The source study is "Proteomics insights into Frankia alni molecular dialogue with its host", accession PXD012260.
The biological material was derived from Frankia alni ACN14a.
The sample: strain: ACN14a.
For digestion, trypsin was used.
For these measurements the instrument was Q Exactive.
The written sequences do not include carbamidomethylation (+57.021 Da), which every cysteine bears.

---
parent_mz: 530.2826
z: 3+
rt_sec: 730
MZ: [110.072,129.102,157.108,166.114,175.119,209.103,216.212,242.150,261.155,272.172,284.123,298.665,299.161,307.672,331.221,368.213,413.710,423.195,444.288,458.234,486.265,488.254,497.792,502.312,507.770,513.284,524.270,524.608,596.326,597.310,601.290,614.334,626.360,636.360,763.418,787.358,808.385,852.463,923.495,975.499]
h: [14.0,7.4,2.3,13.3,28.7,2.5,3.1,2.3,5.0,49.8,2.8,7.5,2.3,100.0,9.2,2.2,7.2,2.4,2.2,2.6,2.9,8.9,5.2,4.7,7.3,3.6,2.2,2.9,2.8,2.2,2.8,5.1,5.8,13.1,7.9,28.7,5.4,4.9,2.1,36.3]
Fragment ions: y5++ at 307.672 | b9 at 975.499 | y1 at 175.119 | Imm-H at 110.072 | y2++ at 166.114 | y2 at 331.221 | b9++ at 488.254 | b7 at 763.418 | y5-H2O++ at 298.665 | y7++ at 413.710 | b6 at 626.360 | y5 at 614.334 | precursor-NH3+++ at 524.608 | y5-H2O at 596.326 | int DPA at 284.123 | b3 at 242.150 | y1-H2O at 157.108 | y5-NH3++ at 299.161 | y5-NH3 at 597.310 | precursor-H2O+++ at 524.270
Interpretation: AGLVERHPDPADRR
Confidence: probable
Modified residues: none
Theoretical neutral mass: 1587.8230 Da
Matched intensity: 63%
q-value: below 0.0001
Protein: MarR-family transcriptional regulator (FRAAL1131, Q0RRM2)
Residues: 92-105
Species: Frankia alni
Observed mass: 1587.826 Da
Residues whose order the peaks leave open: A1-L3, V4-R6, P8-D9, P10-D12